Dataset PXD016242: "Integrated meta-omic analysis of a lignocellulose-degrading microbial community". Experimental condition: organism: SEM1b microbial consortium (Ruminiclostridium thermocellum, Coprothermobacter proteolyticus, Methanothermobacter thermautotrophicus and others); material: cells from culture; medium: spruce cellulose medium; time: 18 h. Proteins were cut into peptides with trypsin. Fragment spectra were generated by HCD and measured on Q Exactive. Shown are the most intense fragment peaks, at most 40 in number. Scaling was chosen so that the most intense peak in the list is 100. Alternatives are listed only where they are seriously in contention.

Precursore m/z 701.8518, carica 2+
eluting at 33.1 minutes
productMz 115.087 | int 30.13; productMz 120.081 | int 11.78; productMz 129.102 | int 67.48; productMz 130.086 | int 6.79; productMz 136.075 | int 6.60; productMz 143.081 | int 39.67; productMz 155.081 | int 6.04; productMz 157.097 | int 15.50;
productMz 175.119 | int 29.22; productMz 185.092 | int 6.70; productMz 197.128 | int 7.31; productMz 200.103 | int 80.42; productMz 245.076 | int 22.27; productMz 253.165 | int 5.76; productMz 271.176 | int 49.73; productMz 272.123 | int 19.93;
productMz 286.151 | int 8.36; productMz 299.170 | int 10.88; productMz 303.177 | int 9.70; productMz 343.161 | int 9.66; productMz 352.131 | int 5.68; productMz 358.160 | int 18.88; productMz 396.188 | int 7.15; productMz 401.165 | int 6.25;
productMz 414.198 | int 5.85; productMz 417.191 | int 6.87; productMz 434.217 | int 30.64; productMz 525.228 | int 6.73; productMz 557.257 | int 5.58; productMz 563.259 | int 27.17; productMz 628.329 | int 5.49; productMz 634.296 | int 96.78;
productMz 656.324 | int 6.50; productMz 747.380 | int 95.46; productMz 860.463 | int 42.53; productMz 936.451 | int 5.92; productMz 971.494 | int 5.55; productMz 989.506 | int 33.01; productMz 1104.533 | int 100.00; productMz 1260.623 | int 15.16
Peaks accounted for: 175.119 [y(1) +R], 303.177 [y(2) +Q], 434.217 [y(3) +M], 563.259 [y(4) +E], 634.296 [y(5) +A], 747.380 [y(6) +I], 860.463 [y(7) +L], 989.506 [y(8) +E], 1104.533 [y(9) +D], 1260.623 [y(11) +GV], 143.081 [b(2) +AA], 200.103 [b(3) +G], 299.170 [b(4) +V], 414.198 [b(5) +D], 656.324 [b(7) +EL], 286.151 [y(2)-NH3], 417.191 [y(3)-NH3], 971.494 [y(8)-H2O], 396.188 [b(5)-H2O], 525.228 [b(6)-H2O], 115.087 [a(2)], 271.176 [a(4)], 628.329 [a(7)], 129.102 [GV-CO internal], 157.097 [GV internal], 245.076 [DE internal], 272.123 [GVD internal], 343.161 [AGVD internal], 358.160 [DEL internal], 401.165 [GVDE internal]
Best match: AAGVDELIAEMQR (very strong)
Modifications: none
Theoretical neutral mass: 1401.6922 Da
Cleavages seen: 11 of 12
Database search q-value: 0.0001
Source protein: Extracellular solute-binding protein family 1 (Cst_c26520, L7VS50)
Residues: 485-497
Protein's organism: Thermoclostridium stercorarium
Neutral mass: 1401.689 Da
Order not fixed by the main ion series: none